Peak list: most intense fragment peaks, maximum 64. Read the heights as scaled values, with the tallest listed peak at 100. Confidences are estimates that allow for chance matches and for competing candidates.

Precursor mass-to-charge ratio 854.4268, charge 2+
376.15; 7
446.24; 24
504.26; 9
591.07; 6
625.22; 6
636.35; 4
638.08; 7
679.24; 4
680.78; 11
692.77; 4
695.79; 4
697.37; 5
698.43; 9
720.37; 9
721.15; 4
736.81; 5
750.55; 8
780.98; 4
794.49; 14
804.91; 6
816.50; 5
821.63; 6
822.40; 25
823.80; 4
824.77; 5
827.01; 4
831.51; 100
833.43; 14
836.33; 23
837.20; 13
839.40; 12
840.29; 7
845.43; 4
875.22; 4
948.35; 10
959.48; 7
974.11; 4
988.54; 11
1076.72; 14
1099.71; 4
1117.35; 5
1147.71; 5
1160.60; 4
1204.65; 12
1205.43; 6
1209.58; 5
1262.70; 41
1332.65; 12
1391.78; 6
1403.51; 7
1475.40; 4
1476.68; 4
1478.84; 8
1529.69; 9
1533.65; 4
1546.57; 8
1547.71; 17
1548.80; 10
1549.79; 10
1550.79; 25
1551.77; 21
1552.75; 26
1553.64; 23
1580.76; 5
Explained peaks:
y4+: 446.24
y12+: 1204.65
y13+ +Q: 1332.65
b1+ +[+304.2071]-A: 376.15
b2+ +Q: 504.26
b4+ +SE: 720.37
b5+ +L: 833.43
b6+ +S[+27.9949]: 948.35
b8+ +GA: 1076.72
b9+ +A: 1147.71
b10+ +D: 1262.70
b11+ +E: 1391.78
b13+ +AA: 1533.65
b5-NH3+: 816.50
y10+ or b7-NH3+: 988.54
p-H2O++: 845.43
Leading candidate: [+304.2071]-AQSELS[+27.9949]GAADEAAR 90%
Mods: a TMTpro tag on the N-terminus and formylation on S6; Theoretical neutral mass: 1706.8396 Da; Precursor error: -0.3 ppm; Explained intensity: 27%; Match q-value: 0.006; Protein match: ATP synthase F(1) complex subunit delta, mitochondrial (Atp5f1d, Q9D3D9); Species: Mus musculus; Measured neutral mass: 1706.839 Da

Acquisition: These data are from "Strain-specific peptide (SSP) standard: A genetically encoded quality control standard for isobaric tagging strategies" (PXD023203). The biological source of the sample is Mus musculus. Sample details: material: liver; mixed channels: liver from 8 mouse strains (129S1/SvImJ, A/J, C57BL/6J, CAST/EiJ, NOD/ShiLtJ, NZO/HlLtJ, PWK/PhJ, WSB/EiJ). Enzyme used for proteolysis: trypsin. Measured on Orbitrap Eclipse (CID). Fragment m/z values are accurate only to about 0.5.